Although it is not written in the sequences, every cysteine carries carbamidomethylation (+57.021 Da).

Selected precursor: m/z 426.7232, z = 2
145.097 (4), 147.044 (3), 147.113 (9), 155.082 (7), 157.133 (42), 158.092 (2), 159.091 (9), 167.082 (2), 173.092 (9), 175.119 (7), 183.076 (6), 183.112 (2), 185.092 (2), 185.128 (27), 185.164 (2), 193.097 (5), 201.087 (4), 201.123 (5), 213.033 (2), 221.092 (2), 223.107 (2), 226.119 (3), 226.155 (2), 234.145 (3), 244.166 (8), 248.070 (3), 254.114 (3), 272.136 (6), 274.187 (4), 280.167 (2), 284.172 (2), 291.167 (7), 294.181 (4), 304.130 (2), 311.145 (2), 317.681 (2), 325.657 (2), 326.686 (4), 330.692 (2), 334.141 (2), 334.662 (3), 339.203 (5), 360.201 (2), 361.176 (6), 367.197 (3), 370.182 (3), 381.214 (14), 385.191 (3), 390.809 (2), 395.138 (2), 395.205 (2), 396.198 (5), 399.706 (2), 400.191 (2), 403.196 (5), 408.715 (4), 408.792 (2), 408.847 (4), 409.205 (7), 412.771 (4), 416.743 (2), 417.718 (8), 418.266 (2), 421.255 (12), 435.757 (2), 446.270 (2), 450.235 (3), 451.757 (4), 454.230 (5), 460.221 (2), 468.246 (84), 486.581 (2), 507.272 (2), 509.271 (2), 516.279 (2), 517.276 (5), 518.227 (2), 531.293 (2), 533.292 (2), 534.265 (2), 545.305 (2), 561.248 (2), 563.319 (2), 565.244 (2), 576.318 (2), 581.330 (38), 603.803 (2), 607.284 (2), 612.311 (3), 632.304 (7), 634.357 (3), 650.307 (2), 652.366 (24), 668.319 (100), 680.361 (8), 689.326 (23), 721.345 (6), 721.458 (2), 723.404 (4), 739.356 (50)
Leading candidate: EAALSSFK
Estimated probability: 0.85
Not ruled out: LASCFVR - 0.10
Another sequence also explains some of the peaks.
Modifications: none | Neutral mass: 851.432 Da
Ion assignments (first sequence):
y4 468.246
y5 581.330
y6 652.366
y3 381.214
y1 147.113
a2 173.092
precursor-H2O++ 417.718
y5++ 291.167
b2-H2O 183.076
b5-H2O 454.230
y2 294.181
y6++ 326.686
b2 201.087
y7 723.404
b3-H2O 254.114
y4-H2O 450.235
y6-H2O 634.357
b4-H2O 367.197
y6-H2O++ 317.681
y5-H2O 563.319

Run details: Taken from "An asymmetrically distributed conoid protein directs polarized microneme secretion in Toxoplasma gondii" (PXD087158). Source species: Toxoplasma gondii ME49. Protease used: trypsin.